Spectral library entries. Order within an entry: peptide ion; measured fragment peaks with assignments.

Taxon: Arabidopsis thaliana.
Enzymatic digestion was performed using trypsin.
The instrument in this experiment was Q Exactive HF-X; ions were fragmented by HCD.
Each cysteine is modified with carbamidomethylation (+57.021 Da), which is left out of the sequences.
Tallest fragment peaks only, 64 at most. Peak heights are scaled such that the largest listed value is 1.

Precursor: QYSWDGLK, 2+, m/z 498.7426
101.071:0.07 a1
102.055:0.04
110.072:0.07
119.049:0.06
120.081:0.56
129.066:0.04
129.102:0.21 y1-18
130.065:0.06
130.086:0.14 y1-17
133.061:0.09
136.076:1.00 immonium Y
143.118:0.05
147.113:0.23 y1
158.092:0.10
159.091:0.18 immonium W
169.133:0.08
171.113:0.04
173.128:0.14
175.119:0.20
183.149:0.04
186.087:0.09
193.061:0.06
195.076:0.04
197.129:0.04
198.087:0.04
200.103:0.05
201.123:0.14
202.086:0.04
210.087:0.07
212.102:0.06
216.098:0.05
223.108:0.08
230.150:0.04
246.124:0.17
247.107:0.21
255.145:0.10
264.135:0.05 a2
272.171:0.04
274.118:0.10 b2-18
281.125:0.06
283.144:0.11
288.202:0.06
294.147:0.04
299.138:0.09
299.173:0.07
317.218:0.16 y3
373.220:0.10
432.245:0.12 y4
440.280:0.07
446.161:0.04
489.736:0.07 precursor-18^2
501.281:0.04
609.336:0.05
615.417:0.06
618.325:0.06 y5
662.256:0.05 b5-18
687.357:0.19
697.435:0.21
705.357:0.15 y6
706.382:0.11
719.276:0.06 b6-18
744.462:0.06
831.494:0.07
832.508:0.05
Match confidence: secure, 99%